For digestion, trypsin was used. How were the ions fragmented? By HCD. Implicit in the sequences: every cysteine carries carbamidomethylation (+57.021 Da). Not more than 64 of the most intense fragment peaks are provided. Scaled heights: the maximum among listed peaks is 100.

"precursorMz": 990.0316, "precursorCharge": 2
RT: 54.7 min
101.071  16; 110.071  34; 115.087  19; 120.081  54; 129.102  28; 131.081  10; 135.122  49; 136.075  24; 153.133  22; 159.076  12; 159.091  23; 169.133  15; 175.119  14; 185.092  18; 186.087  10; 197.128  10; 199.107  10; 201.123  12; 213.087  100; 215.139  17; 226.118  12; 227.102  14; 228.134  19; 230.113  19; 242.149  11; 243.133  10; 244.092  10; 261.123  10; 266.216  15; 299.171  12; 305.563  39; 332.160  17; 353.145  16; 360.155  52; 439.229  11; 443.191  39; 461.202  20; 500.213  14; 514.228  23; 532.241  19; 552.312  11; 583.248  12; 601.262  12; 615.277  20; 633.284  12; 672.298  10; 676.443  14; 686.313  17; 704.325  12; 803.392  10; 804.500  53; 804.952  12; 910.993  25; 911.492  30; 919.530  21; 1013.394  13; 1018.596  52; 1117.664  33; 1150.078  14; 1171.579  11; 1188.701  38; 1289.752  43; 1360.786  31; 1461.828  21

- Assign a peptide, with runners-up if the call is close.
  SAPDFTATAVVDGAFK[Label:13C(6)]EIK[Label:13C(6)]
ID confidence: confident
Next best: nothing close

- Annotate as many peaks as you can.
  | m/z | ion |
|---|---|
| 120.081 | imm. F |
| 131.081 | a2 |
| 135.122 | y1-H2O |
| 153.133 | y1 |
| 159.076 | b2 |
| 228.134 | a3 |
| 244.092 | DGA internal |
| 266.216 | y2 |
| 353.145 | b4-H2O |
| 360.155 | PDF internal |
| 461.202 | PDFT internal |
| 500.213 | b5-H2O |
| 532.241 | PDFTA internal |
| 601.262 | b6-H2O |
| 633.284 | PDFTAT internal |
| 672.298 | b7-H2O |
| 676.443 | y5 |
| 804.500 | y7 |
| 804.952 | y15^2+ |
| 910.993 | y17^2+ |
| 911.492 | y17^2+ M+1 |
| 919.530 | y8 |
| 1018.596 | y9 |
| 1117.664 | y10 |
| 1188.701 | y11 |
| 1289.752 | y12 |
| 1360.786 | y13 |
| 1461.828 | y14 |

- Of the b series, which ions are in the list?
  b2.

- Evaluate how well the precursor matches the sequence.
  Calculated m/z: 990.0298; error: +1.8 ppm.

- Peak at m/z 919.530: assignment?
  Ion: y8. m/z: 919.530. Corresponds to the last 8 residues (DGAFKEIK), charge 1+.

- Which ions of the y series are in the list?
  y1, y2, y5, y7, y8, y9, y10, y11, y12, y13, y14, y15 and y17.